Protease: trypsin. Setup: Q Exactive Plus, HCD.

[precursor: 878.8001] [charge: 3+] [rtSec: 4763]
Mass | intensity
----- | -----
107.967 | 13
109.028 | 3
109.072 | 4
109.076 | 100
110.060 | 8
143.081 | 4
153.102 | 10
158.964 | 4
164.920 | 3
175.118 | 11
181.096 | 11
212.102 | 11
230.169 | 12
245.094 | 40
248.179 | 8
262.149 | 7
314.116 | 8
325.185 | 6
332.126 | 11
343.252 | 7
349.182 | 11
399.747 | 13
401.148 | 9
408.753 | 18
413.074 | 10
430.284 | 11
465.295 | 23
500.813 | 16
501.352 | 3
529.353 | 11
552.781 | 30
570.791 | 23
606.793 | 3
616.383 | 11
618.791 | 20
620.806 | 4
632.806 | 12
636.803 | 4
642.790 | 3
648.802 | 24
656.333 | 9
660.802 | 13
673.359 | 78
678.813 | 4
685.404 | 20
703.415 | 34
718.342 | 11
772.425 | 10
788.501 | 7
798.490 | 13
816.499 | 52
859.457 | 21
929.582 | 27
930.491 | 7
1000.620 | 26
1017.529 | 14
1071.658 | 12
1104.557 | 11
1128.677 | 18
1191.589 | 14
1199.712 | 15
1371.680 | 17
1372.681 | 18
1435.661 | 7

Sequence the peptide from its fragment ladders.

Taking the precursor at m/z 878.8001 with its charge of 3+, we get a neutral mass of 2633.378 Da.

From a start of water plus a proton (19.018), the y ions read from the C-terminal end:
y1 175.118: +156.100 = R
y2 262.149: +87.031 = S
y3 349.182: +87.033 = S
y? 673.359: +324.177 = an unassigned stretch
y? 772.425: +99.066 = V
y? 859.457: +87.032 = S
y? 930.491: +71.034 = A
y? 1017.529: +87.038 = S
y? 1104.557: +87.028 = S
y? 1191.589: +87.032 = S
Step from the last y ion to MH+: 1442.80 = an unassigned stretch

Stepping through the b ions from the N-terminus, beginning from a proton (1.007):
b1 343.252: +342.245 = L/I with the terminal +229.16
b2 430.284: +87.032 = S
b3 529.353: +99.069 = V
b4 616.383: +87.030 = S
b5 703.415: +87.032 = S
b6 816.499: +113.084 = L/I
b7 929.582: +113.083 = L/I
b8 1000.620: +71.038 = A
b9 1071.658: +71.038 = A
b10 1128.677: +57.019 = G
b11 1199.712: +71.035 = A

The complement of y 1191.589 lies 244.09 from b 1199.712: a gap that could be M(+15.99) + P

Putting the steps together: (+229.16)-LSVSSLLAAGA[244.09]SSSASV[324.177]SSR. This is not a full sequence. L = Leu or Ile.

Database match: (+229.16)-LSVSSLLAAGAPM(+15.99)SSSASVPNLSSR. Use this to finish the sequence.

- PM(+15.99): calculated 244.088, observed 244.09
- PNL: calculated 324.180, observed 324.177
Total: 2633.390 Da calculated, 2633.378 Da from the precursor.

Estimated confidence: near certain
Peak assignments:
143.081,internal-AA
175.118,y1
212.102,internal-PN
230.169,cleaved tag
245.094,internal-PM(+15.99)
262.149,y2
314.116,internal-PM(+15.99)S-H2O
325.185,internal-PNL
332.126,internal-PM(+15.99)S
343.252,b1
349.182,y3
430.284,b2
501.352,a3
529.353,b3
552.781,y11 2+
616.383,b4
656.333,y6-NH3
673.359,y6
685.404,b5-H2O
703.415,b5
718.342,y14 2+
772.425,y7
788.501,a6
798.490,b6-H2O
816.499,b6
859.457,y8
929.582,b7
930.491,y9
1000.620,b8
1017.529,y10
1071.658,b9
1104.557,y11
1128.677,b10
1191.589,y12
1199.712,b11
1371.680,y14-CH4SO
1372.681,y14-CH4SO M+1